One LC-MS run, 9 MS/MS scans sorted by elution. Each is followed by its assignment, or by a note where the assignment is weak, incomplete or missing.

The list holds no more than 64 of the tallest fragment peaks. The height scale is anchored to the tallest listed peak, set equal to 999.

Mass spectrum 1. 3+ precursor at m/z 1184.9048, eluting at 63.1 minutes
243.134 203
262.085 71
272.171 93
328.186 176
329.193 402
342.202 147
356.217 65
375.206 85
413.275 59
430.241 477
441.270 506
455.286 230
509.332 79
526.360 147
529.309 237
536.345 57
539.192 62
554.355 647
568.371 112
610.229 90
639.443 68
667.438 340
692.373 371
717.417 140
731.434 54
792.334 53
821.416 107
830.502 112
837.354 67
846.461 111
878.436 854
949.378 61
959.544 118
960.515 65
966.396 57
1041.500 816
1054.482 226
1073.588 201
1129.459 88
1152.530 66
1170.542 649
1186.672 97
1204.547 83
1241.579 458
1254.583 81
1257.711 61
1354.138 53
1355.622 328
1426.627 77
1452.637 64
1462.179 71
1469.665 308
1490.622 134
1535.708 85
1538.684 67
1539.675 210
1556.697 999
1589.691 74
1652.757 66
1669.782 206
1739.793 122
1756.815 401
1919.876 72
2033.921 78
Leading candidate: LIVDLIYEGGIANM[Oxidation]NYSISNNAEYGEYVTGPR as its M+1 isotope
Confidence: 0.98
Chemical formula: C157H239N39O53S
Fragment annotation: 272.171 y2; 329.193 y3; 430.241 y4; 529.309 y5; 692.373 y6; 821.416 y7; 878.436 y8; 1041.500 y9; 1170.542 y10; 1241.579 y11; 1355.622 y12; 1469.665 y13; 1556.697 y14; 1669.782 y15; 1756.815 y16; 1919.876 y17; 2033.921 y18; 441.270 b4; 554.355 b5; 667.438 b6; 830.502 b7; 959.544 b8; 1073.588 b10; 1186.672 b11; 1257.711 b12; 1152.530 y10-18; 1452.637 y13-17; 1538.684 y14-18; 1539.675 y14-17; 1652.757 y15-17; 1739.793 y16-17; 536.345 b5-18; 413.275 a4; 526.360 a5; 639.443 a6; 262.085 internal NM[Oxidation]; 328.186 internal IVD; 342.202 internal DLI; 539.192 internal NM[Oxidation]NY

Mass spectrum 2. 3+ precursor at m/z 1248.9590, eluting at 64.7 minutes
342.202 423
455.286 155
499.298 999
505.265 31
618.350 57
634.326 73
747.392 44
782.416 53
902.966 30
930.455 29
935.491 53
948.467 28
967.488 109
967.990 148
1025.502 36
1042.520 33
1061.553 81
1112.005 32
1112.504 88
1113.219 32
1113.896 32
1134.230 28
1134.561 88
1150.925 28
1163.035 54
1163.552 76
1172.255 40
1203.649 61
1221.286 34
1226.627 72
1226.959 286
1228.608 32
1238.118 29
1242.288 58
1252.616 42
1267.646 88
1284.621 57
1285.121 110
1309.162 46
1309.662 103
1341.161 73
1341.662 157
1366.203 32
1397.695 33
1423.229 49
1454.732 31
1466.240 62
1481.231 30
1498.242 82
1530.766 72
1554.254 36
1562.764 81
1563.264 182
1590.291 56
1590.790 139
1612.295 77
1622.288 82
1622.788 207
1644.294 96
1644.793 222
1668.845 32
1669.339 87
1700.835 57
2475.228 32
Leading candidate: DLILYESNIINEYIDERFPHPQLM[Oxidation]PADPVQR as its M+3 isotope
Confidence: 0.90
Chemical formula: C168H257N43O52S
Fragment annotation: 499.298 y4; 782.416 y7; 1267.646 y11; 634.326 y11^2; 902.966 y15^2; 967.488 y16^2; 1284.621 y21^2; 1341.161 y22^2; 1397.695 y23^2; 1454.732 y24^2; 1498.242 y25^2; 1562.764 y26^2; 1644.294 y27^2; 1700.835 y28^2; 1134.230 y28^3; 342.202 b3; 455.286 b4; 618.350 b5; 747.392 b6; 948.467 b8; 1061.553 b9; 2475.228 b20; 1238.118 b20^2; 1622.288 b27^2; 1025.502 y9-17; 1203.649 y11-64; 935.491 y16-64^2; 1252.616 y21-64^2; 1309.162 y22-64^2; 1466.240 y25-64^2; 1530.766 y26-64^2; 1554.254 y26-17^2; 1612.295 y27-64^2; 1668.845 y28-64^2; 930.455 b8-18; 1341.662 b22-18^2; 1226.627 prec-64^3; 1242.288 prec-17^3; 967.990 y16^2+i; 1134.561 y28^3+i; 1226.959 prec-64^3+i; 1285.121 y21^2+i; 1309.662 y22-64^2+i; 1563.264 y26^2+i; 1622.788 b27^2+i; 1644.793 y27^2+i; 1669.339 y28-64^2+i

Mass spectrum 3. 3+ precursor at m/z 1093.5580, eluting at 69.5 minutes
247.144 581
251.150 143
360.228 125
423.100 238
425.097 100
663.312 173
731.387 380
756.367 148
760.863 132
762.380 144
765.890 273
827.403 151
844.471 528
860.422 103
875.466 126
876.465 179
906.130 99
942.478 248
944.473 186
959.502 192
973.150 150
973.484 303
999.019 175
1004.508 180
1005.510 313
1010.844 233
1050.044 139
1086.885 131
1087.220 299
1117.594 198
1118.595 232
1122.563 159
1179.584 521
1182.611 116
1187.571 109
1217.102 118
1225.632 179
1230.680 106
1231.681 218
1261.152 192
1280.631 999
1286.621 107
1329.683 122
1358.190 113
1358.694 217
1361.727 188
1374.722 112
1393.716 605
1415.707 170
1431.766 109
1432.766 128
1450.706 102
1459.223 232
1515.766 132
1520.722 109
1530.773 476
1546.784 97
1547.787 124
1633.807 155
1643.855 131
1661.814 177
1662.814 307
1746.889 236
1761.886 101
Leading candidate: FVLSN[Deamidated]GHASMLQYALLHLTGYDLPMSQLR as its M+2 isotope
Confidence: 0.90
Chemical formula: C148H230N38O42S2
Fragment annotation: 731.387 y6; 844.471 y7; 959.502 y8; 1122.563 y9; 1179.584 y10; 1280.631 y11; 1393.716 y12; 1530.773 y13; 765.890 y13^2; 1643.855 y14; 1225.632 y21^2; 1261.152 y22^2; 1329.683 y23^2; 1358.190 y24^2; 1415.707 y25^2; 1459.223 y26^2; 973.150 y26^3; 1515.766 y27^2; 1010.844 y27^3; 247.144 b2; 360.228 b3; 756.367 b7; 827.403 b8; 1286.621 b12; 1520.722 b14; 760.863 b14^2; 1633.807 b15; 1746.889 b16; 942.478 b17^2; 999.019 b18^2; 1217.102 b22^2; 1450.706 y26-17^2; 1086.885 prec-18^3; 1087.220 prec-17^3; 251.150 internal LH; 973.484 y26^3+i; 1358.694 y24^2+i

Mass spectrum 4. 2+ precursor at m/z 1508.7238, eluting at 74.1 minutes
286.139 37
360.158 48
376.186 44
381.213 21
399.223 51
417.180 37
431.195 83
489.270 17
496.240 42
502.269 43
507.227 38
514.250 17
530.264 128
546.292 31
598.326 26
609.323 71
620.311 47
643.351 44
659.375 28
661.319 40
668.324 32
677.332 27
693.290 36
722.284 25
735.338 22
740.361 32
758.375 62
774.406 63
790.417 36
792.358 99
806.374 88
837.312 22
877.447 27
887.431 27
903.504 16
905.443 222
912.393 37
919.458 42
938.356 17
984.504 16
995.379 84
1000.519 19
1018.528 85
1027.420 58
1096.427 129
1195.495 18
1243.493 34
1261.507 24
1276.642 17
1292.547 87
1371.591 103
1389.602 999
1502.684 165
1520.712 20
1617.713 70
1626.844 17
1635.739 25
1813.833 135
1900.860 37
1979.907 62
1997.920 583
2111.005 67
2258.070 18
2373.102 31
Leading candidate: MLDAVIDFLPSPVDIPPVTGTDEDDSEK as its M+1 isotope
Confidence: 0.99
Chemical formula: C132H207N29O49S
Fragment annotation: 722.284 y6; 837.312 y7; 938.356 y8; 995.379 y9; 1096.427 y10; 1195.495 y11; 1292.547 y12; 1389.602 y13; 1502.684 y14; 1617.713 y15; 1813.833 y17; 1900.860 y18; 1997.920 y19; 2111.005 y20; 2258.070 y21; 2373.102 y22; 360.158 b3; 431.195 b4; 530.264 b5; 643.351 b6; 758.375 b7; 905.443 b8; 1018.528 b9; 1626.844 b15; 1371.591 y13-18; 1979.907 y19-18; 740.361 b7-18; 887.431 b8-18; 1000.519 b9-18; 502.269 a5; 877.447 a8; 286.139 internal DAV; 376.186 internal IDF; 381.213 internal PSPV; 399.223 internal LDAV; 489.270 internal IDFL; 496.240 internal PSPVD; 609.323 internal PSPVDI

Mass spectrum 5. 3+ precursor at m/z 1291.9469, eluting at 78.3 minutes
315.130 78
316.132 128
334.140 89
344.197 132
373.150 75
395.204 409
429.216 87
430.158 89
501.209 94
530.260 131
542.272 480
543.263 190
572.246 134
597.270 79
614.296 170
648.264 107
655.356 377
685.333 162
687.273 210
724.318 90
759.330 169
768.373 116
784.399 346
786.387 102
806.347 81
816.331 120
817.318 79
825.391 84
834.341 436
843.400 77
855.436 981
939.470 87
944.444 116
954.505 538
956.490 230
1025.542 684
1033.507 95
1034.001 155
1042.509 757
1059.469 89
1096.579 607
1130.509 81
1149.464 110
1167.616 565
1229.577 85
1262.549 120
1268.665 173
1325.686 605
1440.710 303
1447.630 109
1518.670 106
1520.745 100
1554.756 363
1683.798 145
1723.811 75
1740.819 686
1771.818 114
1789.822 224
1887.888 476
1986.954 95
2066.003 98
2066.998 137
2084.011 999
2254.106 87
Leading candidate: AWDQADFPAM[Oxidation]LNAATGLPVFGENDGTAAAVAELFYGR as its M+1 isotope
Confidence: 0.65
Other candidates: AWDQADFPSMLNAATGLPVFGENDGTAAAVAELFYGR as its M+1 isotope (0.30)
Fragment annotation for the leading candidate: 395.204 y3; 542.272 y4; 655.356 y5; 784.399 y6; 855.436 y7; 954.505 y8; 1025.542 y9; 1096.579 y10; 1167.616 y11; 1268.665 y12; 1325.686 y13; 1440.710 y14; 1554.756 y15; 1683.798 y16; 1740.819 y17; 1887.888 y18; 944.444 y18^2; 1986.954 y19; 2084.011 y20; 1042.509 y20^2; 2254.106 y22; 373.150 b3; 501.209 b4; 572.246 b5; 687.273 b6; 834.341 b7; 1149.464 b10; 1262.549 b11; 1447.630 b13; 1518.670 b14; 1789.822 b17; 2066.003 y20-18; 2066.998 y20-17; 1033.507 y20-18^2; 1034.001 y20-17^2; 816.331 b7-18; 817.318 b7-17; 1771.818 b17-18; 806.347 a7; 315.130 internal DQA; 316.132 internal PAM[Oxidation]; 334.140 internal ADF; 344.197 internal PVF; 429.216 internal PAM[Oxidation]L; 430.158 internal DQAD; 530.260 internal PVFGE; 543.263 internal PAM[Oxidation]LN; 614.296 internal PAM[Oxidation]LNA

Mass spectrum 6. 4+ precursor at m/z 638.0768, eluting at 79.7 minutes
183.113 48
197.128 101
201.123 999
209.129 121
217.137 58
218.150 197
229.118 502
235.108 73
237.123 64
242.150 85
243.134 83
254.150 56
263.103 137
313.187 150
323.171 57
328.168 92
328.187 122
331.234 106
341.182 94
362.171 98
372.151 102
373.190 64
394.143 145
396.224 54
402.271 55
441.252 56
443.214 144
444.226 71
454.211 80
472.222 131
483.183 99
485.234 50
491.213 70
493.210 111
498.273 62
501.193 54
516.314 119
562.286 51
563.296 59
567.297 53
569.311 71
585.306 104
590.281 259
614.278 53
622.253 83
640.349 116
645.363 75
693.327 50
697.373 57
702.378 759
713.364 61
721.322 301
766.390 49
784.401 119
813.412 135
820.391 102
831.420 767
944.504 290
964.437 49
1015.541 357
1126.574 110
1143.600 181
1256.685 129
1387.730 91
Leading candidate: DLVDFMVSGPVMIQALEGENAIAK as its M+2 isotope
Confidence: 0.99
Chemical formula: C112H183N27O36S2
Fragment annotation: 218.150 y2; 331.234 y3; 402.271 y4; 516.314 y5; 645.363 y6; 702.378 y7; 831.420 y8; 944.504 y9; 1015.541 y10; 1143.600 y11; 1256.685 y12; 1387.730 y13; 229.118 b2; 328.187 b3; 443.214 b4; 590.281 b5; 721.322 b6; 820.391 b7; 964.437 b9; 813.412 y8-18; 1126.574 y11-17; 563.296 y11-18^2; 201.123 a2; 562.286 a5; 693.327 a6; 197.128 internal PV; 235.108 internal DF-28; 242.150 internal IQ; 243.134 internal LE; 254.150 internal GPV; 263.103 internal DF; 313.187 internal IQA; 328.168 internal PVM; 341.182 internal VSGP; 362.171 internal VDF; 372.151 internal GENA; 373.190 internal MIQ; 394.143 internal DFM; 441.252 internal PVMI; 444.226 internal MIQA; 493.210 internal VDFM; 569.311 internal PVMIQ; 640.349 internal PVMIQA

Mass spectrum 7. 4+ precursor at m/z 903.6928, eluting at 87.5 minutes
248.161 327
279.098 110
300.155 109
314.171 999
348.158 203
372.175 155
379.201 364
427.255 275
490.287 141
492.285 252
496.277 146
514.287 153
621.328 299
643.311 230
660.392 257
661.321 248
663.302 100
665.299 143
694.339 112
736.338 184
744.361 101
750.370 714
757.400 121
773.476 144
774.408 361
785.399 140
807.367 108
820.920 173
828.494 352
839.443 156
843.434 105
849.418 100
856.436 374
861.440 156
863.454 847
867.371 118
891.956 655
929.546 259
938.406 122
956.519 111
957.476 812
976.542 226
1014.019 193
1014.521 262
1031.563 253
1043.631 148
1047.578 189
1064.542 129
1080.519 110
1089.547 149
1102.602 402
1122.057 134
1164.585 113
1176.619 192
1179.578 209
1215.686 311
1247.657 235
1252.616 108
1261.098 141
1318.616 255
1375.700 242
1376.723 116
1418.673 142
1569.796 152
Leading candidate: DVVLSM[Oxidation]ISLDYDDTLMAAAGHQAEAILEEIMTK as its M+2 isotope
Confidence: 0.99
Chemical formula: C155H253N37O55S3
Fragment annotation: 248.161 y2; 379.201 y3; 492.285 y4; 621.328 y5; 750.370 y6; 863.454 y7; 976.542 y8; 1047.578 y9; 1176.619 y10; 1247.657 y11; 1569.796 y14; 785.399 y14^2; 820.920 y15^2; 856.436 y16^2; 891.956 y17^2; 957.476 y18^2; 1014.019 y19^2; 1064.542 y20^2; 1122.057 y21^2; 1179.578 y22^2; 1261.098 y23^2; 1318.616 y24^2; 1418.673 y26^2; 314.171 b3; 427.255 b4; 514.287 b5; 661.321 b6; 774.408 b7; 861.440 b8; 1089.547 b10; 1252.616 b11; 496.277 b5-18; 643.311 b6-18; 843.434 b8-18; 956.519 b9-18; 279.098 internal DY; 348.158 internal LSM[Oxidation]; 372.175 internal LEE; 1014.521 y19^2+i

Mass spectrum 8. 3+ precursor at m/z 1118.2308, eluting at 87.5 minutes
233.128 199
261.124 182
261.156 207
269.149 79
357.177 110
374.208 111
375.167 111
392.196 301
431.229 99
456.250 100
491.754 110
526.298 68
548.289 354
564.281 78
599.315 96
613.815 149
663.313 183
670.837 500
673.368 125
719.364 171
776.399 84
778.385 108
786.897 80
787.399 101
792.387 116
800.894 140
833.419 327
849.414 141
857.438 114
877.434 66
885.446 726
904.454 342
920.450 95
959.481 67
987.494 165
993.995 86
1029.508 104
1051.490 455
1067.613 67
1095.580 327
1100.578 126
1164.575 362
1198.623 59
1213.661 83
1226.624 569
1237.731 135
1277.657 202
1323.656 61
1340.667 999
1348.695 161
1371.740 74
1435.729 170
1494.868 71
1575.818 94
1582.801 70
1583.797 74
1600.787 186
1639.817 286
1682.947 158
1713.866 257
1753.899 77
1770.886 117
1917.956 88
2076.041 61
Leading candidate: [Delta:H(2)C(2)]-IETRFPDPLMNPYLGFSALLM[Oxidation]AGLDGVMNK
Confidence: 0.50
Other candidates: another sequence or form (0.50)
Fragment annotation: 261.156 y2; 392.196 y3; 548.289 y5; 663.313 y6; 776.399 y7; 833.419 y8; 904.454 y9; 1051.490 y10; 1164.575 y11; 1277.657 y12; 1348.695 y13; 1435.729 y14; 1582.801 y15; 1639.817 y16; 269.149 b2; 526.298 b4; 673.368 b5; 885.446 b7; 491.754 b8^2; 1095.580 b9; 1226.624 b10; 613.815 b10^2; 1340.667 b11; 670.837 b11^2; 719.364 b12^2; 1600.787 b13; 800.894 b13^2; 1713.866 b14; 857.438 b14^2; 1770.886 b15; 1917.956 b16; 959.481 b16^2; 2076.041 b18; 375.167 y3-17; 987.494 y10-64; 1100.578 y11-64; 1213.661 y12-64; 1575.818 y16-64; 792.387 b13-17^2; 877.434 b15-17^2; 993.995 b17-18^2; 1029.508 b18-18^2; 1198.623 a10; 233.128 internal PY-28; 261.124 internal PY; 357.177 internal AGLD; 374.208 internal PYL; 431.229 internal PYLG; 1583.797 y15+i

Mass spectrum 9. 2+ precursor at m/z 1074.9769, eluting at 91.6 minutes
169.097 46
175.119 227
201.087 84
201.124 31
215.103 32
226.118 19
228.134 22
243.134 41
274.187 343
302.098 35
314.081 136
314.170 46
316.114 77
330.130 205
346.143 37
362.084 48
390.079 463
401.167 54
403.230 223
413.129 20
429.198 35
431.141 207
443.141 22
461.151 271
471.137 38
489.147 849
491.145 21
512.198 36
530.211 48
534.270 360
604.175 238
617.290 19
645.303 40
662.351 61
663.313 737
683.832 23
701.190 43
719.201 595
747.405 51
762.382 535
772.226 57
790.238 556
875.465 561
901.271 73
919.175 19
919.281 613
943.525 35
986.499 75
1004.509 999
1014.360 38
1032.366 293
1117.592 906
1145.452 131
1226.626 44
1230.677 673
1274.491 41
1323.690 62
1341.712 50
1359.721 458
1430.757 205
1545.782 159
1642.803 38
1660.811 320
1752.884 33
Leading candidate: C[Pyro-carbamidomethyl]DMVDDAELLELVEMEVR
Confidence: 0.70
Other candidates: another sequence or form (0.30)
Fragment annotation: 175.119 y1; 274.187 y2; 403.230 y3; 534.270 y4; 663.313 y5; 762.382 y6; 875.465 y7; 1004.509 y8; 1117.592 y9; 1230.677 y10; 1359.721 y11; 1430.757 y12; 1545.782 y13; 1660.811 y14; 390.079 b3; 489.147 b4; 604.175 b5; 719.201 b6; 790.238 b7; 919.281 b8; 1032.366 b9; 1145.452 b10; 1274.491 b11; 645.303 y5-18; 986.499 y8-18; 1341.712 y11-18; 1642.803 y14-18; 471.137 b4-18; 701.190 b6-18; 772.226 b7-18; 901.271 b8-18; 1014.360 b9-18; 362.084 a3; 461.151 a4; 201.087 internal AE; 215.103 internal VD; 243.134 internal EL; 302.098 internal DDA; 314.170 internal AEL; 316.114 internal DAE; 330.130 internal VDD; 346.143 internal DMV; 401.167 internal VDDA; 429.198 internal DAEL; 431.141 internal DDAE

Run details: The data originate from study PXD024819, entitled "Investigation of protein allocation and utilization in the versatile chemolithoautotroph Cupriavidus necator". The sample was obtained from Cupriavidus necator H16. Enzymatic digestion was performed using trypsin. Acquisition: HCD on Q Exactive HF.